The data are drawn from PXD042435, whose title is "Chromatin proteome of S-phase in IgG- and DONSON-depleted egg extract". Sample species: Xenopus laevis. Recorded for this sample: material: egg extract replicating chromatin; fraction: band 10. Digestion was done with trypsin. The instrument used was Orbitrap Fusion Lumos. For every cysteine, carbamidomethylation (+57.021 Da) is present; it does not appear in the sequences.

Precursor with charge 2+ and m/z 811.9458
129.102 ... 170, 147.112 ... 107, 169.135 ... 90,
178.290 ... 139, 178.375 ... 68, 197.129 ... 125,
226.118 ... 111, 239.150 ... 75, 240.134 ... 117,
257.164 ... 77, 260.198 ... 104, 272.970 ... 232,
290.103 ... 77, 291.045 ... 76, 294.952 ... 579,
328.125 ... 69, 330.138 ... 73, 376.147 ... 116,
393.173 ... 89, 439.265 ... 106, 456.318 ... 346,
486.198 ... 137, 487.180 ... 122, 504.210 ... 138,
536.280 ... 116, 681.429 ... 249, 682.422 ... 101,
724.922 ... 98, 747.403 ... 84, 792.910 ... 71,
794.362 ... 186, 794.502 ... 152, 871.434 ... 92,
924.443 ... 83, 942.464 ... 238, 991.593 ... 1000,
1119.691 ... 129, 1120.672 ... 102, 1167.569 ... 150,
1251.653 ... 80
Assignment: SSNSQKPAAAPQPVIK - confident
Modified residues: none
Chemical formula: C70H119N21O23
Mass error: -1.1 ppm
Intensity explained: 64%
Cleavages seen: 9 of 15
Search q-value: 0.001
Residues the ladder does not order: N3-S4, P7-A9, P11-Q12, P13-V14
Peak labels: 991.593 y10; 456.318 y4; 681.429 y6; 942.464 b10; 129.102 y1-H2O; 1167.569 b12; 504.210 b5; 486.198 b5-H2O; 1119.691 y11; 197.129 internal-PV; 487.180 b5-NH3; 240.134 internal-PAA; 376.147 b4; 536.280 internal-PAAAPQ; 226.118 internal-PQ; 147.112 y1; 439.265 y9-NH3++; 260.198 y2; 724.922 y14++; 871.434 b9; 169.135 internal-PV-CO; 924.443 b10-H2O; 330.138 internal-NSQ